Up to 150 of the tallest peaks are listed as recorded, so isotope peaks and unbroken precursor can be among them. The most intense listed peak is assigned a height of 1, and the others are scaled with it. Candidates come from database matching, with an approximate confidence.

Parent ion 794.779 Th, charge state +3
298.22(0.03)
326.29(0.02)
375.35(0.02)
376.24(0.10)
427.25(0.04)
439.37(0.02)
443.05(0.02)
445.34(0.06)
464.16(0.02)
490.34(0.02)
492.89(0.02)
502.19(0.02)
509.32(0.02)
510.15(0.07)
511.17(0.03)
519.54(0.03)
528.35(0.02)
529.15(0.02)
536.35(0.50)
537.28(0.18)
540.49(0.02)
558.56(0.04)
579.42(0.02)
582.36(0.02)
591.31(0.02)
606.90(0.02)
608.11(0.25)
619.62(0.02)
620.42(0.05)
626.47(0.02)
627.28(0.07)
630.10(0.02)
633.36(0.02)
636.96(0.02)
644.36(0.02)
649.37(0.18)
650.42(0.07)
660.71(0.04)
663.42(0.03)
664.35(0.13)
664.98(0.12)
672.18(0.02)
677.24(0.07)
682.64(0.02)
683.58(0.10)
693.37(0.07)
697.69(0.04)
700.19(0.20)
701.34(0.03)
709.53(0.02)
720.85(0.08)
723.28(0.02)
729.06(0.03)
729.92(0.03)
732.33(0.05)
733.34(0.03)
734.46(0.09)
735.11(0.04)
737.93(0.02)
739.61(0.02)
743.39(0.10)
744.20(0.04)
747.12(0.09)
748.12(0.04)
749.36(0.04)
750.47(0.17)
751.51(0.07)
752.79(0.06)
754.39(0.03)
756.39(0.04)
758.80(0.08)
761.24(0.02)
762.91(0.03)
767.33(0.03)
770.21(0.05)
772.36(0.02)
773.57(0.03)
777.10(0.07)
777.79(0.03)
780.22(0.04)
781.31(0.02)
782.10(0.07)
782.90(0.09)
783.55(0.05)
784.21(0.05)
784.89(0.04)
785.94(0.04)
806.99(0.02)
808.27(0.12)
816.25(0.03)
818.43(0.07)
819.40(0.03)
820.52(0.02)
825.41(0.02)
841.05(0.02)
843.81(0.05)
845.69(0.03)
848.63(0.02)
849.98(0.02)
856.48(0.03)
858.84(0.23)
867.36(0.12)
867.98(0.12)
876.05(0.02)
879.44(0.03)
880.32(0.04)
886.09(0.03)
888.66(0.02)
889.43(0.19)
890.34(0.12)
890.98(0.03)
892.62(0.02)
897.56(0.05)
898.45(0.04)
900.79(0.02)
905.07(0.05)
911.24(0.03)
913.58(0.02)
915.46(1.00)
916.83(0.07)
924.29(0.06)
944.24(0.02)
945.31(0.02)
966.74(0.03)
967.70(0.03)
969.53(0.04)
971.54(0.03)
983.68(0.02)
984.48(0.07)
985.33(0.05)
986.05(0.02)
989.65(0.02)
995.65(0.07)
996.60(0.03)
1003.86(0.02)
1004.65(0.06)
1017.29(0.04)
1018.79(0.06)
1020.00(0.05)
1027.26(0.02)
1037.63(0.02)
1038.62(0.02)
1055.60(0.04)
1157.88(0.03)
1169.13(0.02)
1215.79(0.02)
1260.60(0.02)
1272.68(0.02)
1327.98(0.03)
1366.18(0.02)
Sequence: [+229.1629]-GSLM[+15.9949]LAAPEVIASFTLC[+57.0215]K[+229.1629] (near certain)
Modifications: a TMT 6/10/11-plex tag on the N-terminus, oxidation on M4, carbamidomethylation on C17 and a TMT 6/10/11-plex tag on K18 | Explained intensity: 44% | Backbone bonds with an ion: 10 of 17 | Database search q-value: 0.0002 | Protein: dihydropyrimidinase (PAPYR_3271, A0ABQ8UQ69) | Taxon: Paratrimastix pyriformis | Order taken from the database: G1-A6, P8-V10
Peak identities: y1 376.24, y2 536.35, y3 649.37, y4 750.47, y5 897.56, y6 984.48, y7 1055.60, y12 2+ 782.90, b7 889.43, b10 2+ 608.11, b11 2+ 664.35, b12 2+ 700.19, b13 2+ 743.39, b15 2+ 867.36, y5-H2O 879.44, b13-H2O 2+ 734.46, b16-H2O 2+ 915.46, y2 isotope 537.28, y3 isotope 650.42, y4 isotope 751.51, b7 isotope 890.34, y6 isotope 985.33

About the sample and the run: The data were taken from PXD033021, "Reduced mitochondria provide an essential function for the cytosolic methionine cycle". Species sampled: Paratrimastix pyriformis. Sample details: material: cells; tmt channels: differential centrifugation subcellular fractions (LOPIT). Peptides were generated by digestion with trypsin. Fragmentation was carried out by CID, with Orbitrap Fusion as the instrument. Fragment tolerance: 0.5 m/z.